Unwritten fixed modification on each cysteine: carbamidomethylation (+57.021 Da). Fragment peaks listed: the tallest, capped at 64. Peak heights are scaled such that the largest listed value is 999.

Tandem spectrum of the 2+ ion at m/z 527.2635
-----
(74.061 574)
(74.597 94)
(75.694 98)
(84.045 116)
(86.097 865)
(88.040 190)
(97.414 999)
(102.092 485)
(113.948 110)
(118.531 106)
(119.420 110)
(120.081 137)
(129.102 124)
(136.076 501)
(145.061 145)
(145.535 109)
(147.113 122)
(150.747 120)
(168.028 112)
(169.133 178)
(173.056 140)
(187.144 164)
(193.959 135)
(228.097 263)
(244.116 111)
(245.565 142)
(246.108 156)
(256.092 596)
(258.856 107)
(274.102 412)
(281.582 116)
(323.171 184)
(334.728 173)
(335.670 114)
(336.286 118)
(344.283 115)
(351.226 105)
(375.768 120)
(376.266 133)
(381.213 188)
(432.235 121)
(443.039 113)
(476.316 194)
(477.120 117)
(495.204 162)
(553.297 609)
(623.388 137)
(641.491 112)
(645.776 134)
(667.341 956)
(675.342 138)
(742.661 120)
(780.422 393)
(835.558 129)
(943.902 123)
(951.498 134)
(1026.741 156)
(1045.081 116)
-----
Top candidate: DGTINTASFK - high
Molecular formula: C45H72N12O17
Calculated mass: 1052.5138 Da
Neutral mass: 1052.512 Da
Stretches of unproven order: D1-G2, T6-A7, S8-F9
Identified fragments: y6+ = 667.34 | immonium L/I = 86.10 | y5+ = 553.30 | b3-H2O+ = 256.09 | immonium T = 74.06 | b3+ = 274.10 | y7+ = 780.42 | a1+ = 88.04 | y3+ = 381.21 | a3+ = 246.11 | a2+ = 145.06 | b2+ = 173.06 | immonium F = 120.08 | y1-H2O+ = 129.10 | y1+ = 147.11 | y8-H2O++ = 432.24

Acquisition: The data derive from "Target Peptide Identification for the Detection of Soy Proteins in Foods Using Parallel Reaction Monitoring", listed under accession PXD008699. The specimen is from Glycine max. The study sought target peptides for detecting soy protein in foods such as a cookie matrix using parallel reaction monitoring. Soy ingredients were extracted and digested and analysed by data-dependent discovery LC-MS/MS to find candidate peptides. Experimental condition: material: seed (soy ingredient); extract: Tris-HCl urea DTT PVPP buffer, tryptic digest. Digestion: trypsin. Data were collected with HCD fragmentation on Q Exactive.